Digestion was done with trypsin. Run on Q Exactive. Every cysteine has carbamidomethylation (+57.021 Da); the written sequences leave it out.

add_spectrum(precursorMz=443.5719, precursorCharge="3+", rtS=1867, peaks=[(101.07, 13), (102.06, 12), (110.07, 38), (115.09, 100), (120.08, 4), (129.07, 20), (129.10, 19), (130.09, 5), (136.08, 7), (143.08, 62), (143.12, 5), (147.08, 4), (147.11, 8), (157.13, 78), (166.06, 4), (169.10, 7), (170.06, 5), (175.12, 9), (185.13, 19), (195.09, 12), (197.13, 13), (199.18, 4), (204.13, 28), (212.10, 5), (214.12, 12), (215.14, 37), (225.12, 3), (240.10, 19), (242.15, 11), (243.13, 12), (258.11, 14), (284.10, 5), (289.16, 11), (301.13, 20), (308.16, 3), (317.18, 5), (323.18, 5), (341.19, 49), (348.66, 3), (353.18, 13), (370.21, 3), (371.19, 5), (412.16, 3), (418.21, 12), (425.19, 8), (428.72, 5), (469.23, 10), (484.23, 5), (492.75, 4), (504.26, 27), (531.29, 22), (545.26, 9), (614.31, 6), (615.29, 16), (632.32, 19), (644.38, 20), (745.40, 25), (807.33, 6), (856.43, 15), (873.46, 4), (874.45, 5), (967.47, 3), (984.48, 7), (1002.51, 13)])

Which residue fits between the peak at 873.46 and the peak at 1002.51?
It works out to 129.05, which fits glutamate (E) (residue mass 129.04).

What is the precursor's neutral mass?
1327.694 Da, calculated as (m/z − 1.00728) × 3.

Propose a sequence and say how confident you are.
AAAIEQLQYHGK, probability 99%

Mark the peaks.
101.07 imm Q, 102.06 imm E, 110.07 imm H, 115.09 a2, 129.10 y1-H2O, 130.09 y1-NH3, 136.08 imm Y, 143.08 b2, 147.11 y1, 157.13 internal AI-CO, 185.13 internal AI, 195.09 internal HG, 204.13 y2, 214.12 b3, 215.14 internal IE-CO, 225.12 internal IE-H2O, 240.10 internal EQ-H2O, 242.15 internal QL, 243.13 internal IE, 258.11 internal EQ, 301.13 internal YH, 323.18 y3-H2O, 341.19 y3, 353.18 internal IEQ-H2O, 370.21 internal QLQ, 371.19 internal IEQ, 428.72 y7-NH3 2+, 492.75 y8-H2O 2+, 504.26 y4, 615.29 y5-NH3, 632.32 y5, 745.40 y6, 856.43 y7-NH3, 873.46 y7, 984.48 y8-H2O, 1002.51 y8

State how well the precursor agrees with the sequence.
+4.1 ppm, based on a calculated m/z of 443.5701.

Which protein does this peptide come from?
Signal recognition particle-docking protein FtsY (ftsY, A0A0B7GXF9, Treponema phagedenis), residues 130 to 141.

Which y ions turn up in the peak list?
y1, y2, y3, y4, y5, y6, y7 and y8.

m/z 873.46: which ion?
The signal at m/z 873.46 is annotated y7: the last 7 residues (QLQYHGK), charge 1+.